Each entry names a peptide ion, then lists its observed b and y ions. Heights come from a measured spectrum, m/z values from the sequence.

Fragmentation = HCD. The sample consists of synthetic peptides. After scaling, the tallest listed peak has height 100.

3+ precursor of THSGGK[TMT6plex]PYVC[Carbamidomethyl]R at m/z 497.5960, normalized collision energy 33
```text
175.119: 3 y1
239.114: 27 b2
326.146: 2 b3
399.227: 4 b6(2+)
554.810: 2 y7(2+)
583.321: 25 y8(2+)
626.837: 100 y9(2+)
694.334: 7 y5
```

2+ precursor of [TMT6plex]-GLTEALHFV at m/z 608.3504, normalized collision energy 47
```text
265.155: 4 y2
287.192: 12 b1
400.276: 18 b2
402.214: 2 y3
501.323: 20 b3
586.335: 5 y5
630.366: 100 b4
701.403: 75 b5
814.487: 11 b6
```

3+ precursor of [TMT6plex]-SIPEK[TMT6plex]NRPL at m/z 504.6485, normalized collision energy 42
```text
132.102: 1 y1
229.155: 70 y2
317.202: 83 b1
385.256: 6 y3
428.782: 16 y5(2+)
430.286: 100 b2
499.299: 8 y4
507.323: 25 b5(2+)
541.830: 51 y7(2+)
564.345: 26 b6(2+)
598.372: 10 y8(2+)
642.395: 8 b7(2+)
656.382: 13 b4
985.599: 2 y6
1082.652: 16 y7
```

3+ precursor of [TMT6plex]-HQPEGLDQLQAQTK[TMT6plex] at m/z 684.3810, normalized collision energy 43
```text
248.147: 14 b2(2+)
296.674: 3 b3(2+)
361.195: 17 b4(2+)
367.229: 57 b1
376.276: 38 y1
389.706: 38 b5(2+)
446.248: 6 b6(2+)
477.323: 46 y2
495.288: 100 b2
503.761: 27 b7(2+)
567.791: 6 b8(2+)
592.340: 1 b3
605.382: 21 y3
676.419: 29 y4
721.383: 10 b4
778.405: 15 b5
804.478: 8 y5
891.489: 4 b6
917.562: 2 y6
1006.516: 16 b7
1134.574: 5 b8
```

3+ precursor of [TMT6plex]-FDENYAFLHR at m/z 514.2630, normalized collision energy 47
```text
156.593: 6 y2(2+)
175.119: 64 y1
312.178: 18 y2
377.239: 24 b1
425.262: 22 y3
492.266: 100 b2
572.330: 31 y4
621.308: 49 b3
643.367: 17 y5
735.351: 51 b4
898.414: 4 b5
```

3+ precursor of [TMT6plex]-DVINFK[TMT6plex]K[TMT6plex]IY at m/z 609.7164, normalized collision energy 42
```text
345.197: 100 b1
444.266: 66 b2
505.344: 6 y4(2+)
557.350: 32 b3
578.878: 8 y5(2+)
588.363: 19 b6(2+)
635.900: 12 y6(2+)
652.423: 27 y3
671.393: 29 b4
692.442: 14 y7(2+)
741.976: 20 y8(2+)
818.461: 18 b5
```

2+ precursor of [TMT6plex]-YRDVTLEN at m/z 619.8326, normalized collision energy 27
```text
133.061: 11 y1
262.103: 8 y2
382.219: 4 b4(2+)
432.742: 6 b5(2+)
489.285: 13 b6(2+)
553.806: 100 b7(2+)
575.304: 15 y5
664.362: 21 b3
977.562: 5 b6
1106.604: 11 b7
```